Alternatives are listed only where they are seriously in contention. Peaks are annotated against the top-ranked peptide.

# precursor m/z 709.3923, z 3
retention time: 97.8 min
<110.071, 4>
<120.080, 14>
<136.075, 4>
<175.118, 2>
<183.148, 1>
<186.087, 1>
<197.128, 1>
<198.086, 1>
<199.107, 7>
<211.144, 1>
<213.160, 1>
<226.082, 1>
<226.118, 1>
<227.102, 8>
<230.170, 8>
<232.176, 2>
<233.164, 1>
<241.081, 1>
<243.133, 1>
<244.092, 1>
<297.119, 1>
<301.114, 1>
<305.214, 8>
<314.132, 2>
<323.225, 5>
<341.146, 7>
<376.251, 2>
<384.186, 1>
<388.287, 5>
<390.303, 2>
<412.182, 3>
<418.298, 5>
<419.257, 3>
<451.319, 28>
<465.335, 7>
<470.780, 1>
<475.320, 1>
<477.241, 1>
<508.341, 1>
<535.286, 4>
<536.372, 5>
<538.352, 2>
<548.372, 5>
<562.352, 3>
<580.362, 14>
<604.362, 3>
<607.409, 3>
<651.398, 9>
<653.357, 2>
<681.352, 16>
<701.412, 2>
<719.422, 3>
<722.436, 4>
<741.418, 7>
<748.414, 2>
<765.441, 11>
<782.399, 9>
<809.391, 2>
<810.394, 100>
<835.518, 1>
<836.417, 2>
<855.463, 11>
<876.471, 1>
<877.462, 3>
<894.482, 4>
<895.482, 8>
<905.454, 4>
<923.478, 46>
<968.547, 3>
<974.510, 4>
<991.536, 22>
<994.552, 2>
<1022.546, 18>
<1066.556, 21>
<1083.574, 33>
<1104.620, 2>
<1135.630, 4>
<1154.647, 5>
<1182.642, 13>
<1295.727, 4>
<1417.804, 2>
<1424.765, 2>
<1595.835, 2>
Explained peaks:
* 451.32 = y1 +K(+304.21)
* 580.36 = y2 +E
* 651.40 = y3 +A
* 765.44 = y4 +N
* 894.48 = y5 +E
* 991.54 = y6 +P
* 1104.62 = y7 +L
* 419.26 = b1 +(+304.21)-N
* 681.35 = b3 +DF
* 810.39 = b4 +E
* 923.48 = b5 +I
* 1022.55 = b6 +V
* 1135.63 = b7 +L
* 562.35 = y2-H2O
* 748.41 = y4-NH3
* 876.47 = y5-H2O
* 877.46 = y5-NH3
* 974.51 = y6-NH3
* 653.36 = a3
* 782.40 = a4
* 895.48 = a5
* 994.55 = a6
* 183.15 = int. LP-CO
* 186.09 = int. NA
* 199.11 = int. PE-CO
* 211.14 = int. LP
* 213.16 = int. IV
* 226.08 = int. EN-H2O
* 227.10 = int. PE
* 243.13 = int. EI
* 244.09 = int. EN
* 341.15 = int. PEN
* 412.18 = int. PENA
* 120.08 = F immonium
* 305.21 = intact tag
Possible peptides: {"(+304.21)-NDFEIVLPENAEK(+304.21)": "99%"}
Theoretical neutral mass: 2125.1552 Da
Mass error: -0.1 ppm
Share of listed intensity explained: 64%
Measured neutral mass: 2125.155 Da

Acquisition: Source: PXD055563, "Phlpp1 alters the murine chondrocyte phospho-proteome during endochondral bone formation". The sample material stems from Mus musculus. Recorded for this sample: material: chondrocytes; extract: total protein (unenriched); fraction: 09. The digestion used trypsin. The experiment used Orbitrap Fusion Lumos as its mass spectrometer.